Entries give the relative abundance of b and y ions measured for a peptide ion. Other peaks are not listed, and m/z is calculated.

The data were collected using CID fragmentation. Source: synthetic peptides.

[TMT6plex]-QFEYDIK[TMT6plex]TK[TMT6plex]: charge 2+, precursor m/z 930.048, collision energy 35
358.229,0.15 "b1";376.276,0.09 "y1";474.336,0.26 "y4(2+)";477.323,0.15 "y2";505.297,0.09 "b2";531.850,0.03 "y5(2+)";613.381,0.10 "y6(2+)";634.340,0.26 "b3";677.903,0.02 "y7(2+)";691.890,0.10 "b7(2+)";
742.414,0.06 "b8(2+)";751.437,0.18 "y8(2+)";797.403,0.14 "b4";834.581,0.25 "y3";912.430,0.92 "b5";947.665,1.00 "y4";1025.514,0.13 "b6";1062.692,0.18 "y5";1225.756,0.31 "y6";1354.798,0.14 "y7";
1382.772,0.13 "b7";1483.820,0.08 "b8";1501.867,0.34 "y8"

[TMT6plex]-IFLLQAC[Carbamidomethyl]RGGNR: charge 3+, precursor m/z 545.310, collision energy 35
175.119,0.08 "y1";280.157,0.03 "y5(2+)";289.162,0.02 "y2";343.254,0.16 "b1";346.183,0.03 "y3";360.172,0.03 "y6(2+)";395.690,0.04 "y7(2+)";403.205,0.24 "y4";459.720,0.02 "y8(2+)";490.323,0.23 "b2";
516.262,0.06 "y9(2+)";559.306,0.03 "y5";572.804,0.06 "y10(2+)";603.407,0.74 "b3";616.363,0.18 "b8(2+)";644.873,0.07 "b9(2+)";646.338,0.64 "y11(2+)";673.384,0.09 "b10(2+)";716.491,0.47 "b4";730.406,1.00 "b11(2+)";
790.374,0.02 "y7";844.549,0.10 "b5";915.586,0.04 "b6";1075.617,0.01 "b7"

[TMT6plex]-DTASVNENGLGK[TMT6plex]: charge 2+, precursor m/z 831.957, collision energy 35
345.197,0.29 "b1";376.276,0.12 "y1";433.297,0.35 "y2";446.245,0.20 "b2";517.282,0.26 "b3";546.381,0.10 "y3";573.819,0.01 "y9(2+)";603.403,1.00 "y4";604.314,0.46 "b4";703.382,0.30 "b5";
717.446,0.41 "y5";817.425,0.22 "b6";846.488,0.12 "y6";946.468,0.41 "b7";960.531,0.55 "y7";1059.600,0.19 "y8";1060.511,0.27 "b8";1117.532,0.12 "b9";1146.632,0.33 "y9";1217.669,0.17 "y10";
1230.616,0.20 "b10";1287.638,0.11 "b11";1318.716,0.25 "y11"